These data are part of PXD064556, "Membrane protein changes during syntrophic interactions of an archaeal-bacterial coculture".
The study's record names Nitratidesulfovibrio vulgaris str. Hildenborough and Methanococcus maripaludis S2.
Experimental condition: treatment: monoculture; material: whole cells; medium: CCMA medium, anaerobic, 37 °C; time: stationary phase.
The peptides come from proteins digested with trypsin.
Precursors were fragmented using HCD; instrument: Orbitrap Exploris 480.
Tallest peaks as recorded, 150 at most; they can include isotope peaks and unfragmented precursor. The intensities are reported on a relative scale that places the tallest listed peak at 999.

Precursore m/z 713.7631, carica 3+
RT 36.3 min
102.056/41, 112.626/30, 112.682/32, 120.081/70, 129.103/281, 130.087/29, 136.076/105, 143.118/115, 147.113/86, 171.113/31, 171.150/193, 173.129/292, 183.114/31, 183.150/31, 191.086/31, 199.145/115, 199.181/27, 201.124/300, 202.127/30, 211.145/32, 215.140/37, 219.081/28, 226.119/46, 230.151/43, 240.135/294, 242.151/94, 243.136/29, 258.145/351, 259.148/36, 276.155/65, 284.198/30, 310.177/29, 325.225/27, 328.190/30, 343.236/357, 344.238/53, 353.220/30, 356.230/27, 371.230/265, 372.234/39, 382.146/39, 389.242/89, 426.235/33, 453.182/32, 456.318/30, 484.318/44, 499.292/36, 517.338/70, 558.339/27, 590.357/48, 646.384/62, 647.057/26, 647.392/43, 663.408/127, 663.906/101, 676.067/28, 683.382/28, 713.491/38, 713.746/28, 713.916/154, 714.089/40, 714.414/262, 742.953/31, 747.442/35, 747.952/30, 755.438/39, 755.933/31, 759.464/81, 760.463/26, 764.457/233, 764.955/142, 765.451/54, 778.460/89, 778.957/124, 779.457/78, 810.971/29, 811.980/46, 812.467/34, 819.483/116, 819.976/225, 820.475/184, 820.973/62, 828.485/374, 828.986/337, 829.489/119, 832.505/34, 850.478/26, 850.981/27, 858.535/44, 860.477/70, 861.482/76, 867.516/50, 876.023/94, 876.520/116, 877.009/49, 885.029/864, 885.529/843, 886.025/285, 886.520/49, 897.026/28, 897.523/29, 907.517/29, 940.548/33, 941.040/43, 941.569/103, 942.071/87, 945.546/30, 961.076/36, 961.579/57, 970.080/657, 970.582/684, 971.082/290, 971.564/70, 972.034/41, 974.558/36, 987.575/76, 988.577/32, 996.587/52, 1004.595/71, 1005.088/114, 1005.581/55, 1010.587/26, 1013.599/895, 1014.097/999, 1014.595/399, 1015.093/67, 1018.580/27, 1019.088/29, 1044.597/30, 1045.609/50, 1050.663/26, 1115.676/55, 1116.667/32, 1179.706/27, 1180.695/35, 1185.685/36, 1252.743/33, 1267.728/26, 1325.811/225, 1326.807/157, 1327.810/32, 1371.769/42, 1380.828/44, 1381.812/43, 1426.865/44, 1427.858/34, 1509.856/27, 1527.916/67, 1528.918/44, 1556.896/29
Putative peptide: ISGIIQTTPIKEVIEKIEK
Certainty: confident, 99%
Modified residues: none
Chemical formula: C97H171N23O30
Intensity explained: 80%
Protein: Conserved hypothetical archaeal protein (MMP1644, Q6LWR3)
Position in protein: 123-141
Measured neutral mass: 2138.267 Da
Peak identities:
  147.113 y1
  276.155 y2
  389.242 y3
  517.338 y4
  646.384 y5
  759.464 y6
  858.535 y7
  987.575 y8
  1115.676 y9
  558.339 y9++
  1325.811 y11
  663.408 y11++
  1426.865 y12
  1527.916 y13
  764.457 y13++
  828.485 y14++
  885.029 y15++
  941.569 y16++
  970.080 y17++
  647.057 y17+++
  1013.599 y18++
  676.067 y18+++
  201.124 b2
  258.145 b3
  371.230 b4
  484.318 b5
  1380.828 b13
  811.980 b15++
  876.023 b16++
  129.103 y1-H2O
  130.087 y1-NH3
  819.483 y14-H2O++
  819.976 y14-NH3++
  876.520 y15-NH3++
  961.076 y17-H2O++
  961.579 y17-NH3++
  1004.595 y18-H2O++
  1005.088 y18-NH3++
  183.114 b2-H2O
  240.135 b3-H2O
  353.220 b4-H2O
  867.516 b16-NH3++
  173.129 a2
  230.151 a3
  343.236 a4
  456.318 a5
  143.118 internal GI-CO
  171.113 internal GI
  183.150 internal PI-CO
  211.145 internal PI
  215.140 internal IE-CO
  242.151 internal IQ
  243.136 internal IE
  284.198 internal GII
  102.056 immonium E
  202.127 b2 isotope
  259.148 b3 isotope
  344.238 a4 isotope
  372.234 b4 isotope
  647.392 y17+++ isotope
  663.906 y11++ isotope
  760.463 y6 isotope
  764.955 y13++ isotope
  765.451 y13++ 2nd isotope
  820.475 y14-NH3++ isotope
  820.973 y14-NH3++ 2nd isotope
  828.986 y14++ isotope
  829.489 y14++ 2nd isotope
  885.529 y15++ isotope
  886.025 y15++ 2nd isotope
  886.520 y15++ 3rd isotope
  942.071 y16++ isotope
  970.582 y17++ isotope
  971.082 y17++ 2nd isotope
  988.577 y8 isotope
  1014.097 y18++ isotope
  1014.595 y18++ 2nd isotope
  1015.093 y18++ 3rd isotope
  1326.807 y11 isotope
  1327.810 y11 2nd isotope
  1427.858 y12 isotope
  1528.918 y13 isotope